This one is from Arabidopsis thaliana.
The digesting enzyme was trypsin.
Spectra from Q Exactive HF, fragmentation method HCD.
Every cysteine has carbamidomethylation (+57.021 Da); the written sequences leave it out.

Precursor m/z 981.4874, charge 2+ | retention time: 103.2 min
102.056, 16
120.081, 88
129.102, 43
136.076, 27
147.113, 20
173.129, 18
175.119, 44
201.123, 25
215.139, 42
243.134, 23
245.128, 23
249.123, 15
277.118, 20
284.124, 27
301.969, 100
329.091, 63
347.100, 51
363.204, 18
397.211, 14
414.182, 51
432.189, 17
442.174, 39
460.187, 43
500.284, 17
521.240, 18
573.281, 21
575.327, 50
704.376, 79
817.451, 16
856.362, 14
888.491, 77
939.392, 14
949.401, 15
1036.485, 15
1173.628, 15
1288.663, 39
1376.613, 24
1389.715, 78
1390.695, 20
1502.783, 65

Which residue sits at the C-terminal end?
Arginine, symbol R.

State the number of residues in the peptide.
Its length is 18 residues.

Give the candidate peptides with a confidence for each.
ECGILTDDGIAIEGPVFR
Confidence: 0.99

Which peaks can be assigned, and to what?
102.056 a1, 120.081 Imm-F, 175.119 y1, 215.139 internal LT, 243.134 internal IE, 284.124 internal EGP, 329.091 b3-18, 347.100 b3, 397.211 internal IEGP, 432.189 a4, 442.174 b4-18, 460.187 b4, 573.281 b5, 575.327 y5, 704.376 y6, 817.451 y7, 888.491 y8, 1173.628 y11, 1288.663 y12, 1389.715 y13, 1502.783 y14

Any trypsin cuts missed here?
No missed cleavages.

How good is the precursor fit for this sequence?
By calculation the m/z is 981.4855, which means an error of +1.9 ppm.